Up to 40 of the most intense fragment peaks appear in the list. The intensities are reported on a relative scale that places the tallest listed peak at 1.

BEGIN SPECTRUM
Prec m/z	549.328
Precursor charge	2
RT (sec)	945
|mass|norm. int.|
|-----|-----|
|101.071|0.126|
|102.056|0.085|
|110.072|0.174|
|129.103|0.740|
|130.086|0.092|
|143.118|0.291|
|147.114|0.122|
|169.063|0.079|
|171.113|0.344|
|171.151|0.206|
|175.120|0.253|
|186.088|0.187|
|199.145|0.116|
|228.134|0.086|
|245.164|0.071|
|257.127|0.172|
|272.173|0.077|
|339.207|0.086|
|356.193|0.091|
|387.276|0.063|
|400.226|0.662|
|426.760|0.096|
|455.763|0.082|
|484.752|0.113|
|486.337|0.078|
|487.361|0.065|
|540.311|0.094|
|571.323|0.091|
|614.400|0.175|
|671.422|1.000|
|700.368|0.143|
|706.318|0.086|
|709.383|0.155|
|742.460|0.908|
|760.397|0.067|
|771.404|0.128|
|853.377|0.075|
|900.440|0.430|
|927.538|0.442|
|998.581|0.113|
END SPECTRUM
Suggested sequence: VAGQAGGAVLVR 0.99
PTMs: none
Elemental formula: C47H84N16O14
Theoretical neutral mass: 1096.6353 Da
Bond coverage: 9 of 11
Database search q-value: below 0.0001
Protein match: Polyribonucleotide nucleotidyltransferase (pnp, A0A6N7ISG5)
Neutral mass: 1096.641 Da
Assignments: {"y1": 175.12, "y3": 387.28, "y4": 486.34, "y6": 614.40, "y7": 671.42, "y8": 742.46, "y10": 927.54, "y11": 998.58, "b2": 171.11, "b3": 228.13, "b4": 356.19, "y10-NH3++": 455.76, "a2": 143.12, "GQ internal": 186.09, "AGQ internal": 257.13, "imm. Q": 101.07}
Probable second peptide in the scan: VVEAEAEVPR, charge 2, m/z 549.80; its peaks: b2 199.15, y2 272.17, y5 571.32, y6 700.37, y7 771.40, y8 900.44

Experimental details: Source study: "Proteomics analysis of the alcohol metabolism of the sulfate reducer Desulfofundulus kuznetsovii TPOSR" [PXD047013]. Sample organism: Desulfofundulus sp. TPOSR. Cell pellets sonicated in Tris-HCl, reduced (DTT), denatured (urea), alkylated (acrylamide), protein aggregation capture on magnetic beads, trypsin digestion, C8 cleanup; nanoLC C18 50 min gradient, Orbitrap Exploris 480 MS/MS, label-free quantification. Recorded for this sample: strain: TPOSR (DSM 110707); genome: GCF_011393055.1; material: cells; treatment: lactate (20 mM) as electron donor; time: mid-exponential phase. For digestion, trypsin was used. Spectra were acquired by HCD fragmentation; the instrument was Orbitrap Exploris 480.